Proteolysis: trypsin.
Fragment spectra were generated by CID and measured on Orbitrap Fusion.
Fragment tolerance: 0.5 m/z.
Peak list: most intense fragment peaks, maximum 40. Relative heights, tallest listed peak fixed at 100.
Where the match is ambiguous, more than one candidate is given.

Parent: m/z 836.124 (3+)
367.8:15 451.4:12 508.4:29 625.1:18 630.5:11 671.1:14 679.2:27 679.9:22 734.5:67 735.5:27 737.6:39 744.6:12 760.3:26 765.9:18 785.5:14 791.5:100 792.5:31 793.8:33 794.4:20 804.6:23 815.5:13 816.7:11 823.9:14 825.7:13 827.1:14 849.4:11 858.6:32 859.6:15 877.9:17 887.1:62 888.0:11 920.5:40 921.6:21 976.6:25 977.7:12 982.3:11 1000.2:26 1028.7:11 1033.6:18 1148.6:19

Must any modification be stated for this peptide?
Yes. Modification list: a TMTpro tag on K6 and a TMTpro tag on K18.

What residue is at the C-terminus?
Lysine (K).

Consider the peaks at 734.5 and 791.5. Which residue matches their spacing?
A gap of 57.0 fits glycine (G), residue mass 57.0.

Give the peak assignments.
367.8 (y4(2+)); 451.4 (y1); 508.4 (y2); 630.5 (b9(2+)); 671.1 (b10-H2O(2+)); 679.9 (b10(2+) or y10-H2O(2+)); 734.5 (y4); 735.5 (y4+i); 737.6 (y11(2+) or b11(2+)); 760.3 (y16(3+)); 765.9 (y12(2+)); 791.5 (y5); 792.5 (y5+i); 793.8 (b12(2+)); 858.6 (b13(2+)); 887.1 (b14(2+)); 920.5 (y6); 921.6 (y6+i); 976.6 (b6); 977.7 (b6+i); 982.3 (y13(2+)); 1000.2 (b16(2+)); 1028.7 (b17(2+)); 1033.6 (y7 or b7); 1148.6 (y8)

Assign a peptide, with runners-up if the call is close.
VESDLK[+304.2071]GPEVDIEGPEGK[+304.2071] - 99%

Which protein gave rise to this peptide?
Neuroblast differentiation-associated protein AHNAK (AHNAK, Q09666), residues 4484 to 4501.

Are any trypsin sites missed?
missed=1; after K6.